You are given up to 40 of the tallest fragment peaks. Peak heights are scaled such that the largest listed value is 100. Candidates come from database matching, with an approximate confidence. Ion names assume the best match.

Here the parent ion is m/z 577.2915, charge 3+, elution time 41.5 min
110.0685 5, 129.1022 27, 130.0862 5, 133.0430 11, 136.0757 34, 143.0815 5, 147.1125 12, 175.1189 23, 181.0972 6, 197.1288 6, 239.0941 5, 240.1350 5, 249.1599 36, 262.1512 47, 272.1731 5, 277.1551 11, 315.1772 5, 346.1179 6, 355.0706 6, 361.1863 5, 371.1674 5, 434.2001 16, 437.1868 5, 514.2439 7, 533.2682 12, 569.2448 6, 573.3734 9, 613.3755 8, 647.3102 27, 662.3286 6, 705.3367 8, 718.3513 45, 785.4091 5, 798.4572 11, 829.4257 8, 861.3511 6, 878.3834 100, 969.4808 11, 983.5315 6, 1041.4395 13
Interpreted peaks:
129.1022 y1-H2O
130.0862 y1-NH3
147.1125 y1
240.1350 b2-H2O
573.3734 y5
Peptide call: EKENPTDDDIANLKK
Reliability: weak, 60%
Not ruled out: something unlisted (weak, 40%)
Measured neutral mass: 1728.853 Da
Apparently also in the isolation window: LYC(cam)ANVGDSR [z=2] - y1 175.1189, y2 262.1512, b2 277.1551, y4 434.2001, b3 437.1868, y5 533.2682, y6 647.3102, y7 718.3513, y8 878.3834, y9 1041.4395

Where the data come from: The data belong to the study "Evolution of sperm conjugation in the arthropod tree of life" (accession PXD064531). Sample details: organism: Cuerna striata; material: spermatostyles (pooled from several males); extract: SDS-PAGE gel slice, in-gel tryptic digest; fraction: gel slice 2. The sample was digested using trypsin. The spectra were recorded on Orbitrap Fusion Lumos.